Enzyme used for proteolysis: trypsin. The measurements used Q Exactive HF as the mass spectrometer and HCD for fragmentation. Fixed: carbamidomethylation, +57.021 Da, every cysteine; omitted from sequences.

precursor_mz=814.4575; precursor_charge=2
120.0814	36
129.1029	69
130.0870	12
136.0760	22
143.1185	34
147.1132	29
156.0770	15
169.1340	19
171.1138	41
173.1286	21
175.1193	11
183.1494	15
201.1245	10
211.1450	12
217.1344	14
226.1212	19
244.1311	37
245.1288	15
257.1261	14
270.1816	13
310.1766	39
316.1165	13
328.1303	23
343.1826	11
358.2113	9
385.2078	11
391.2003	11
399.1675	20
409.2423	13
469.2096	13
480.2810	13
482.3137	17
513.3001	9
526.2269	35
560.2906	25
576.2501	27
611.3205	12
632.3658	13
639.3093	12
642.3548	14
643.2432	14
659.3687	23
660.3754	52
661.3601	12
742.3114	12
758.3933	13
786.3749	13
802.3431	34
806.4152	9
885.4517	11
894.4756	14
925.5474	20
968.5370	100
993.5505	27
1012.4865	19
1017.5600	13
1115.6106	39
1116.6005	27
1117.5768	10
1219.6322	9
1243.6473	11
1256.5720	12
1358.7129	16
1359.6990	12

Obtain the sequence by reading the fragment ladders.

Precursor m/z 814.4575, charge 2+, neutral mass 1626.900 Da.

From the C-terminus, the y series, with water plus one proton (19.018) as its origin:
y1 147.1132: +128.0954 = K
y2 310.1766: +163.0634 = Y
y3 409.2423: +99.0657 = V
y4 480.2810: +71.0387 = A
y5 611.3205: +131.0395 = M
y6 758.3933: +147.0728 = F
y8 968.5370: +210.1437 = perhaps L/I + P (order unknown)
y9 1115.6106: +147.0736 = F
y11 1358.7129: +243.1023 = perhaps D + K, or D + Q, or E + N, or G + W (order unknown)
Taking the last y ion from MH+ leaves 269.19 = perhaps L/I + R (order unknown)

Beginning at a proton (1.007), read the b ions from the N-terminus:
b2 171.1138: +170.1065 = perhaps A + V, or G + L/I (order unknown)
b3 270.1816: +99.0678 = V
b4 385.2078: +115.0262 = D
b5 513.3001: +128.0923 = K
b6 660.3754: +147.0753 = F

These steps get as far as (170.1065 Da)VDKF(210.1437 Da)FMAVYK, leaving the gaps open.

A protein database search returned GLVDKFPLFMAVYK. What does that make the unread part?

170.1065: GL, 170.106 by calculation
210.1437: PL, 210.137 by calculation
Whole peptide: calculated 1626.884 Da, measured 1626.900.

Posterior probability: 99%
Ions assigned: 120.0814 -> imm F, 129.1029 -> y1-H2O+, 130.0870 -> y1-NH3+, 136.0760 -> imm Y, 143.1185 -> a2+, 147.1132 -> y1+, 171.1138 -> b2+, 183.1494 -> int PL-CO, 211.1450 -> int PL, 217.1344 -> int FP-CO, 244.1311 -> int DK, 245.1288 -> int FP, 270.1816 -> b3+, 310.1766 -> y2+, 358.2113 -> int FPL, 385.2078 -> b4+, 391.2003 -> int DKF, 409.2423 -> y3+, 480.2810 -> y4+, 513.3001 -> b5+, 560.2906 -> int PLFMA, 611.3205 -> y5+, 642.3548 -> b6-H2O+, 660.3754 -> b6+, 758.3933 -> y6+, 968.5370 -> y8+, 1017.5600 -> b9+, 1115.6106 -> y9+, 1219.6322 -> b11+, 1358.7129 -> y11+